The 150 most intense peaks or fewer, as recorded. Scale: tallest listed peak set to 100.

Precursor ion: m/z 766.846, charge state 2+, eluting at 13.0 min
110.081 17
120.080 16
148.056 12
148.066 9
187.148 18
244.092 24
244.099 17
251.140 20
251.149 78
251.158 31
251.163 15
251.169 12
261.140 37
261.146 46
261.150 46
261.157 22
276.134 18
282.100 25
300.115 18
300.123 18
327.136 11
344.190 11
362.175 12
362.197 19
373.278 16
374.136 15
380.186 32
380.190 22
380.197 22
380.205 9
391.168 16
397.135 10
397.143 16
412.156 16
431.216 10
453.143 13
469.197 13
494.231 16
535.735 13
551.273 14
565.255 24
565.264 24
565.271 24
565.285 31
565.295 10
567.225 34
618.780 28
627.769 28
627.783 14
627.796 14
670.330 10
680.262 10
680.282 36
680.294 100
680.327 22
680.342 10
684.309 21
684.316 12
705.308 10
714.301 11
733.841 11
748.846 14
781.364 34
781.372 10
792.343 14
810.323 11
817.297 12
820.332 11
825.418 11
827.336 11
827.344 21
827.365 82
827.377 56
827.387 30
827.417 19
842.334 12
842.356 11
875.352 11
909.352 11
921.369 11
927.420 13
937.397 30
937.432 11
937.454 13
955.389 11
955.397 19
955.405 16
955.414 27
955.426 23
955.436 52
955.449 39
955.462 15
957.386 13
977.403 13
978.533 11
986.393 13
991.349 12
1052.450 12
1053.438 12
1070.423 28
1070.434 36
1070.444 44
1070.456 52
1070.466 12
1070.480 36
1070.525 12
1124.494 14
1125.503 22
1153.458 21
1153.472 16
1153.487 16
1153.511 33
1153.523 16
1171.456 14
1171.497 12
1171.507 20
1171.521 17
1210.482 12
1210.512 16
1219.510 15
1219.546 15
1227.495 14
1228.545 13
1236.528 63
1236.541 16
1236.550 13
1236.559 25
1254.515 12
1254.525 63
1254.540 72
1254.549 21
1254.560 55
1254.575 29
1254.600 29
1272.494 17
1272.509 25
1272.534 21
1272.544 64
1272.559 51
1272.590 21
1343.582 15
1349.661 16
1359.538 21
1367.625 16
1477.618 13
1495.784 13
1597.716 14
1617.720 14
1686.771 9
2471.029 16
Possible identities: {"LHENADFQDTTLE": "99%"}
Modifications: none
Monoisotopic mass: 1531.6791 Da
Share of listed intensity explained: 25%
Backbone bonds with an ion: 10 of 12
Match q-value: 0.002
Protein: Tumor necrosis factor ligand superfamily member 11 (TNFSF11, O14788)
Taxon: Homo sapiens
Residues whose order the peaks leave open: L1-H2, L12-E13
Peak labels: immonium F (120.080), b2 (251.149), y2 (261.146), b3-H2O (362.175), y3 (362.197), b3 (380.190), int(DTTL) (431.216), b4 (494.231), b9++ (535.735), b5 (565.271), b11-H2O++ (627.769), b6 (680.294), b12-H2O++ (684.309), b7 (827.365), b8-H2O (937.397), b8 (955.426), b9-H2O (1052.450), b9-NH3 (1053.438), b9 (1070.456), b10-H2O (1153.487), y10 (1153.511), b10 (1171.507), b11-H2O (1254.540), b11 (1272.544), b12-H2O (1367.625)

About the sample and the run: The sample material stems from Homo sapiens. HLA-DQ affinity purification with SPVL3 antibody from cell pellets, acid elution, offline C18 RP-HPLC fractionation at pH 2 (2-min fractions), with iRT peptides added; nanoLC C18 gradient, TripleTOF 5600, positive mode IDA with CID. Sample details: run type: fraction series; strain: IHW09004; material: HLA-homozygous B lymphoblastoid cells; medium: RPMI with 15% fetal bovine serum and sodium pyruvate; extract: HLA-DQ-bound peptides (SPVL3 antibody affinity eluate); fraction: RP-HPLC fraction 19. The peptides under study were measured in the absence of a protease digestion step. Which instrument? TripleTOF 5600.